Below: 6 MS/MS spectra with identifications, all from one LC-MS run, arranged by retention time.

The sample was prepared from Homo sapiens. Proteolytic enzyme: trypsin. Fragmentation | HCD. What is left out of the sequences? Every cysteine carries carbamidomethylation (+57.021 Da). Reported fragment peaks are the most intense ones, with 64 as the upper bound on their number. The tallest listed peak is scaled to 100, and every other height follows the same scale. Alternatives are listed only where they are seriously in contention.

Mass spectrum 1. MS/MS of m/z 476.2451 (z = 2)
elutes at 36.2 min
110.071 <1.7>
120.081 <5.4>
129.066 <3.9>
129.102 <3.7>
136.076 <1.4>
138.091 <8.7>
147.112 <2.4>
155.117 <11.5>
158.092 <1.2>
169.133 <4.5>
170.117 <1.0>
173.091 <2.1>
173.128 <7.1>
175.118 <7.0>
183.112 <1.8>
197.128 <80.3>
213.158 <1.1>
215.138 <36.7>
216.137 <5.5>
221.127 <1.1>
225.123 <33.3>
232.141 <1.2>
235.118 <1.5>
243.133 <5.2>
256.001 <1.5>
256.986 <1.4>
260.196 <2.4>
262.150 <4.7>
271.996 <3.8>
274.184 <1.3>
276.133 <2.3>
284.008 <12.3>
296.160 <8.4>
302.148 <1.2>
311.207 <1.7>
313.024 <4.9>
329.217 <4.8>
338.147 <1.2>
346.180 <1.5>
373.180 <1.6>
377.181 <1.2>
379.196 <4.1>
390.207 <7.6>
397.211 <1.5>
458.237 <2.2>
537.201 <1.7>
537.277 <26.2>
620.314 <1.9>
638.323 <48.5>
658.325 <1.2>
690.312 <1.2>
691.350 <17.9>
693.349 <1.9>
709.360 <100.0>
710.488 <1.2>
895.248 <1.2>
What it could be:
#1 [+42.0106]-SIATFQSR, very likely, 90%
Source protein: Polyunsaturated fatty acid lipoxygenase ALOX15B (ALOX15B, O15296)
Peak labels: 175.12 [y1], 262.15 [y2], 390.21 [y3], 537.28 [y4], 638.32 [y5], 709.36 [y6], 243.13 [b2], 158.09 [y1-17], 373.18 [y3-17], 620.31 [y5-18], 691.35 [y6-18], 346.18 [y6-18^2], 225.12 [b2-18], 296.16 [b3-18], 215.14 [a2], 173.09 [internal AT], 276.13 [internal FQ], 377.18 [internal TFQ], 120.08 [immonium F]

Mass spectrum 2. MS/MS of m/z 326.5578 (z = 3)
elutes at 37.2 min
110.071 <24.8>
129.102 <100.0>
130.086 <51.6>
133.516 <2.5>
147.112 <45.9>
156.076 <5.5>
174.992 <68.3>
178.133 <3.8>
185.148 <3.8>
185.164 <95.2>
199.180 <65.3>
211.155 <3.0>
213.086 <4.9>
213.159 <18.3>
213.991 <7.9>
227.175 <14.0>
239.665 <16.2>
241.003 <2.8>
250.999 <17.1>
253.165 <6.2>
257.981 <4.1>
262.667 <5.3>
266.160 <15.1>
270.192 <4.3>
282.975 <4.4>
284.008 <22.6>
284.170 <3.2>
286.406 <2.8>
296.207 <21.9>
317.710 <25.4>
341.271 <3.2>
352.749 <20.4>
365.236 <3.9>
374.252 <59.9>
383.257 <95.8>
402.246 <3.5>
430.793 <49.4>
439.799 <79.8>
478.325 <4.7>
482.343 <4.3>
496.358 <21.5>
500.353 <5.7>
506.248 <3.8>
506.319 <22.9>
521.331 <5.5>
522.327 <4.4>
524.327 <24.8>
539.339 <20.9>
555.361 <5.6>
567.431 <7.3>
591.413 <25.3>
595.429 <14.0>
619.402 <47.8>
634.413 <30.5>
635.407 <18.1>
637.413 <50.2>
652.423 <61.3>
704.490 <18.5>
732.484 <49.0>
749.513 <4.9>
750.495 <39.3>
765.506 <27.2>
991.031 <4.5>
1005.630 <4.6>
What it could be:
#1 VLLLRVHK, near certain, 99%
Source protein: Polyunsaturated fatty acid lipoxygenase ALOX15B (ALOX15B, O15296)
Peak labels: 147.11 [y1], 284.17 [y2], 539.34 [y4], 652.42 [y5], 765.51 [y6], 383.26 [y6^2], 439.80 [y7^2], 213.16 [b2], 595.43 [b5], 129.10 [y1-18], 130.09 [y1-17], 266.16 [y2-18], 521.33 [y4-18], 185.16 [a2], 567.43 [a5], 482.34 [internal LLRV], 496.36 [internal LLLR], 506.32 [internal LRVH], 110.07 [immonium H]

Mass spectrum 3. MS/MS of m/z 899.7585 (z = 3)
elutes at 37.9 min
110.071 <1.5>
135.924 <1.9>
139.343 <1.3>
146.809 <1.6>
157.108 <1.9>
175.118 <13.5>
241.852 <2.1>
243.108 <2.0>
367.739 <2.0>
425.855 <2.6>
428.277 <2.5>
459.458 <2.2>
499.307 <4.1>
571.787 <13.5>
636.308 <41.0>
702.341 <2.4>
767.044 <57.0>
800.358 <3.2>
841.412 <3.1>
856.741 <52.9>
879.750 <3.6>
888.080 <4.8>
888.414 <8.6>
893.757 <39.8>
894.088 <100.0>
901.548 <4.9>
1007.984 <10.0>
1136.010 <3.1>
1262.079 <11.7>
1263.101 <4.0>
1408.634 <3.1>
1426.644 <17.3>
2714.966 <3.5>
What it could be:
#1 EPGDQRPLGTYPDEHFTEEAPRR, very likely, 90%
Source protein: Polyunsaturated fatty acid lipoxygenase ALOX15B (ALOX15B, O15296)
Peak labels: 175.12 [y1], 428.28 [y3], 499.31 [y4], 571.79 [y9^2], 636.31 [y10^2], 1007.98 [y17^2], 856.74 [y22^3], 1426.64 [b13], 1262.08 [b22^2], 157.11 [y1-18], 841.41 [y7-17], 1408.63 [b13-18], 893.76 [precursor-18^3], 894.09 [precursor-17^3], 110.07 [immonium H]

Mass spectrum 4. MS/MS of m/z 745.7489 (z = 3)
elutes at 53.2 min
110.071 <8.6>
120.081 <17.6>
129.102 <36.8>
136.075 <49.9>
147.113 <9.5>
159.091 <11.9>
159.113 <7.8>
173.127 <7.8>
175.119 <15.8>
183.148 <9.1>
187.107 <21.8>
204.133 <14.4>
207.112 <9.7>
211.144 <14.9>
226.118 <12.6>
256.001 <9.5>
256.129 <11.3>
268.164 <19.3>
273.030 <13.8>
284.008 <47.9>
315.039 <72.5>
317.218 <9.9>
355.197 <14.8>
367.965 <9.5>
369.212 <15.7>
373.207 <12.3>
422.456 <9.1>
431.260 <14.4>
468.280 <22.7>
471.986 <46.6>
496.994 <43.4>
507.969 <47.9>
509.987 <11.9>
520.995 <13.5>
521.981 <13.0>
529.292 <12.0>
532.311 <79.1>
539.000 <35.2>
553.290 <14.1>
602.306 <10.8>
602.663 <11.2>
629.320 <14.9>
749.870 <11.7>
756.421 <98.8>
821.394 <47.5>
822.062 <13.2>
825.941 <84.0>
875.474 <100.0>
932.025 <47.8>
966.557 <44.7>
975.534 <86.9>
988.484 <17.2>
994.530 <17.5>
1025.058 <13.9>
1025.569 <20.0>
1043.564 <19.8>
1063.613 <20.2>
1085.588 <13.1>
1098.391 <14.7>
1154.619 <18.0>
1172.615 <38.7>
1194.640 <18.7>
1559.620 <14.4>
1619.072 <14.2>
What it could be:
#1 VSVSIVGTRGESPPLPLDNLGK, near certain, 99%
Source protein: Polyunsaturated fatty acid lipoxygenase ALOX15B (ALOX15B, O15296)
Peak labels: 147.11 [y1], 204.13 [y2], 317.22 [y3], 159.11 [y3^2], 431.26 [y4], 756.42 [y7], 966.56 [y9], 1063.61 [y10], 532.31 [y10^2], 825.94 [y16^2], 875.47 [y17^2], 932.03 [y18^2], 975.53 [y19^2], 1025.06 [y20^2], 187.11 [b2], 373.21 [b4], 1085.59 [b11], 1172.62 [b12], 129.10 [y1-18], 268.16 [b3-18], 355.20 [b4-18], 468.28 [b5-18], 1154.62 [b12-18], 183.15 [internal PL-28], 211.14 [internal PL]

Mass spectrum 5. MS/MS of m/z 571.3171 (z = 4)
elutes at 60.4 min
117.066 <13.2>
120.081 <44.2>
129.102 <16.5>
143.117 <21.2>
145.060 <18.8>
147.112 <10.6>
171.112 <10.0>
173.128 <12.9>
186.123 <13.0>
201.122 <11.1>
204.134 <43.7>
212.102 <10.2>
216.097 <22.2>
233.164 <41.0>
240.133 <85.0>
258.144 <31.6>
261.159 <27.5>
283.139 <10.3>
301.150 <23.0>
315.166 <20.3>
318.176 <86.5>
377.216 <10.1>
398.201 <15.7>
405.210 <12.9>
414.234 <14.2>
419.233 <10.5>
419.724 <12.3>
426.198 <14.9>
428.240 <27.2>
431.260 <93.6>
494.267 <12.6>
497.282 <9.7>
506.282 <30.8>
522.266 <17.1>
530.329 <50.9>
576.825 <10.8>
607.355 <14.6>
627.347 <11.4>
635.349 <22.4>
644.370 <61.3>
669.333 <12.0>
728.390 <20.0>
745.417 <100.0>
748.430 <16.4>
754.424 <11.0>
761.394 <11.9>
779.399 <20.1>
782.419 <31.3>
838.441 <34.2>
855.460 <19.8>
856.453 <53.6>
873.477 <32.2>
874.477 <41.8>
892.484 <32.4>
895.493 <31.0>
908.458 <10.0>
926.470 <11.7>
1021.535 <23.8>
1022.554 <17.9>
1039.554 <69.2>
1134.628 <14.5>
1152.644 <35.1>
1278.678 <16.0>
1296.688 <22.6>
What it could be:
#1 GSLFLVDHGILSGIQTNVINGK, near certain, 99%
Source protein: Polyunsaturated fatty acid lipoxygenase ALOX15B (ALOX15B, O15296)
Peak labels: 147.11 [y1], 204.13 [y2], 318.18 [y3], 431.26 [y4], 530.33 [y5], 644.37 [y6], 745.42 [y7], 873.48 [y8], 145.06 [b2], 258.14 [b3], 405.21 [b4], 926.47 [b9], 1039.55 [b10], 1152.64 [b11], 576.83 [b11^2], 1296.69 [b13], 129.10 [y1-18], 186.12 [y2-18], 301.15 [y3-17], 414.23 [y4-17], 627.35 [y6-17], 728.39 [y7-17], 855.46 [y8-18], 856.45 [y8-17], 428.24 [y8-18^2], 240.13 [b3-18], 908.46 [b9-18], 1021.54 [b10-18], 1134.63 [b11-18], 1278.68 [b13-18], 117.07 [a2], 377.22 [a4], 143.12 [internal GI-28], 171.11 [internal GI], 173.13 [internal SL-28], 201.12 [internal SL], 216.10 [internal TN], 233.16 [internal LF-28], 261.16 [internal LF], 315.17 [internal TNV], 120.08 [immonium F]

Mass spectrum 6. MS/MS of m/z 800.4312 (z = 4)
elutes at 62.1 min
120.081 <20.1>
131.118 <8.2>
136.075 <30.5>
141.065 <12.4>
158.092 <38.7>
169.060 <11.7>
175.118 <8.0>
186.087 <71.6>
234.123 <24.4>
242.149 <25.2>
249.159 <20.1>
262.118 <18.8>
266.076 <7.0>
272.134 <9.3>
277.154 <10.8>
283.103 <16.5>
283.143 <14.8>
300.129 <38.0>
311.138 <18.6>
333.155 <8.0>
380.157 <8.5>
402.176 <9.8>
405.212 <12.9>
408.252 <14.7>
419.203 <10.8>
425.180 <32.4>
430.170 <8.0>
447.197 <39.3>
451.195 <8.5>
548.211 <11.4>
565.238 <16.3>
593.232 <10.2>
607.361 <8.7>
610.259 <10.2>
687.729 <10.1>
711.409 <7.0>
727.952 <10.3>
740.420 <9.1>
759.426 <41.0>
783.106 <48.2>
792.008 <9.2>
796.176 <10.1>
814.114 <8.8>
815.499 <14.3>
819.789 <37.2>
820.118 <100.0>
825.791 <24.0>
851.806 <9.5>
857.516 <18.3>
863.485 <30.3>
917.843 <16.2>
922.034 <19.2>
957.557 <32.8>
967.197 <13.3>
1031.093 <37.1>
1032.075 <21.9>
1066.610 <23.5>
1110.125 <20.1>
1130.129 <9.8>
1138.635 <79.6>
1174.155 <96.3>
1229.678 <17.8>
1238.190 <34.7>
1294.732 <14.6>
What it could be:
#1 NANFYLQAGSAFAEMKIKGLLDRKGLWR with an M+1 precursor, very likely, 90%
Source protein: Polyunsaturated fatty acid lipoxygenase ALOX15B (ALOX15B, O15296)
Peak labels: 175.12 [y1], 815.50 [y6], 408.25 [y6^2], 607.36 [y10^2], 727.95 [y12^2], 857.52 [y14^2], 922.03 [y15^2], 957.56 [y16^2], 1031.09 [y17^2], 687.73 [y17^3], 1066.61 [y18^2], 711.41 [y18^3], 1110.13 [y19^2], 740.42 [y19^3], 1138.64 [y20^2], 759.43 [y20^3], 1174.16 [y21^2], 783.11 [y21^3], 1238.19 [y22^2], 825.79 [y22^3], 1294.73 [y23^2], 863.49 [y23^3], 917.84 [y24^3], 186.09 [b2], 300.13 [b3], 447.20 [b4], 610.26 [b5], 1130.13 [y20-17^2], 1229.68 [y22-17^2], 169.06 [b2-17], 283.10 [b3-17], 430.17 [b4-17], 593.23 [b5-17], 158.09 [a2], 272.13 [a3], 419.20 [a4], 234.12 [internal NF-28], 242.15 [internal LQ], 249.16 [internal YL-28], 262.12 [internal NF], 277.15 [internal YL], 283.14 [internal FY-28], 311.14 [internal FY], 333.16 [internal ANF], 405.21 [internal YLQ], 425.18 [internal NFY], 120.08 [immonium F], 136.08 [immonium Y]